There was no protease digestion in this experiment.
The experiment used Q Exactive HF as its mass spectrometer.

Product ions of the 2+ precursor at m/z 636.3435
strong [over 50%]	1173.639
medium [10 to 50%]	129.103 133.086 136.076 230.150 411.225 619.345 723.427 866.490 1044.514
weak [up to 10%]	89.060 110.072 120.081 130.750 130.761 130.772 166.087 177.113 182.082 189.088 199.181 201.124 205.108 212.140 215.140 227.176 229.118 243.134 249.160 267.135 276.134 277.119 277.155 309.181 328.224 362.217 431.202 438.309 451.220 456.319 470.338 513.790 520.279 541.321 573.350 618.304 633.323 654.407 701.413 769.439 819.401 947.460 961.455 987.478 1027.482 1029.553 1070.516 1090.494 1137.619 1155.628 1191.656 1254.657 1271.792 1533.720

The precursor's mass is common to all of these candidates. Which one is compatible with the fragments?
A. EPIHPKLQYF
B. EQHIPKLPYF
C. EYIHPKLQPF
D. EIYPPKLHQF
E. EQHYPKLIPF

D - EIYPPKLHQF. Matches among the b and y ions: 1 for A, 1 for B, 2 for C, 6 for D and 1 for E.

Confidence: 0.98
Annotation: imm H (110.072), imm F (120.081), imm Y (136.076), y1 (166.087), a2 (215.140), b2 (243.134), y2-H2O (276.134), y2-NH3 (277.119), y3 (431.202), internal PPKLH (573.350), internal PPKLHQ (701.413), y6 (769.439), y7 (866.490), y8 (1029.553)